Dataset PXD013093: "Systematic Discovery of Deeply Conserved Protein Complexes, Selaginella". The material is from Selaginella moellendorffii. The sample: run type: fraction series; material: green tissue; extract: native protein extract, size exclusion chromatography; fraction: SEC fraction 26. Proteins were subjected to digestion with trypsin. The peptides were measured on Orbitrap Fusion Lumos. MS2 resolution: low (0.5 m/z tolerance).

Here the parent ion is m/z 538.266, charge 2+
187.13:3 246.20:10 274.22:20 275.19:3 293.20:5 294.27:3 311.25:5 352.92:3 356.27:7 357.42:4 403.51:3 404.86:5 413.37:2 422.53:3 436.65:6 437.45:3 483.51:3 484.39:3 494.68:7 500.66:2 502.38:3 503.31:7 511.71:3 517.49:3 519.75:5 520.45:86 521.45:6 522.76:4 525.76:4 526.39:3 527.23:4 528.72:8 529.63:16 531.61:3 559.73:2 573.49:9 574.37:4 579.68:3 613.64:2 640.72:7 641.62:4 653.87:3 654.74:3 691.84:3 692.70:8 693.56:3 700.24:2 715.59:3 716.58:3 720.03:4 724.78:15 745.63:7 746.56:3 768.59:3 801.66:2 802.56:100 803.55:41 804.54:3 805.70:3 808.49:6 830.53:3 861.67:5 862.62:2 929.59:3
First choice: SWGGDPMVVK - 99%
Theoretical neutral mass: 1074.5168 Da | Cleavages seen: 4 of 9 | Residues the ladder does not order: S1-W2, G3-D5, P6-V8
Interpreted peaks:
a2 or y2: 246.20
b2: 274.22
b5: 503.31
parent-H2O 2+: 529.63
y5: 573.49
y5 iso1: 574.37
y8: 802.56
y8 iso1: 803.55
b8: 830.53
b9: 929.59